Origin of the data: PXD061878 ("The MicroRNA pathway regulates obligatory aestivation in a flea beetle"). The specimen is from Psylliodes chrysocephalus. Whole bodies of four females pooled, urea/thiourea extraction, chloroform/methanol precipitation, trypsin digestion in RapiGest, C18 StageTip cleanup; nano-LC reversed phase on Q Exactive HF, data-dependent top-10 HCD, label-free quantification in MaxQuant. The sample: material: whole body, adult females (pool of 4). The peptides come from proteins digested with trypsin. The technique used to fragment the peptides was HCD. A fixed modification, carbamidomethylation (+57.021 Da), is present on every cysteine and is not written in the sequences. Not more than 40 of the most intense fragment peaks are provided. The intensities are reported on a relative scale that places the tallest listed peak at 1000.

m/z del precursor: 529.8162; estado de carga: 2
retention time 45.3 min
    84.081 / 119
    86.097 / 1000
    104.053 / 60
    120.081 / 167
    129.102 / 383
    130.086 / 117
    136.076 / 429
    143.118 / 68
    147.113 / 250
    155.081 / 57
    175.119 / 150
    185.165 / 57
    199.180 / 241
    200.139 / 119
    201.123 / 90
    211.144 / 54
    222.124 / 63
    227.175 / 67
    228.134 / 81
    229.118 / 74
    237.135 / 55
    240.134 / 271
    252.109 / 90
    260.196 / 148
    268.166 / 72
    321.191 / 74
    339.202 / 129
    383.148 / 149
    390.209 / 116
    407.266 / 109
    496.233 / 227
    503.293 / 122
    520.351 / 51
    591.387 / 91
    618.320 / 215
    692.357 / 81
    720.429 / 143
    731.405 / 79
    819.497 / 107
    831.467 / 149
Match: (-17.03)-QKVEAIFLK, secure, 99%
Modified residues: cyclisation to pyroglutamate on the N-terminus; Mass error: +0.6 ppm; Bond coverage: 7 of 8; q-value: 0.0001
Fragment annotation: 147.113 = y1, 260.196 = y2, 407.266 = y3, 520.351 = y4, 591.387 = y5, 720.429 = y6, 819.497 = y7, 240.134 = b2, 339.202 = b3, 129.102 = y1-18, 130.086 = y1-17, 222.124 = b2-18, 321.191 = b3-18, 201.123 = internal-VE-28, 229.118 = internal-VE, 84.081 = imm. K-17, 86.097 = imm. L/I, 120.081 = imm. F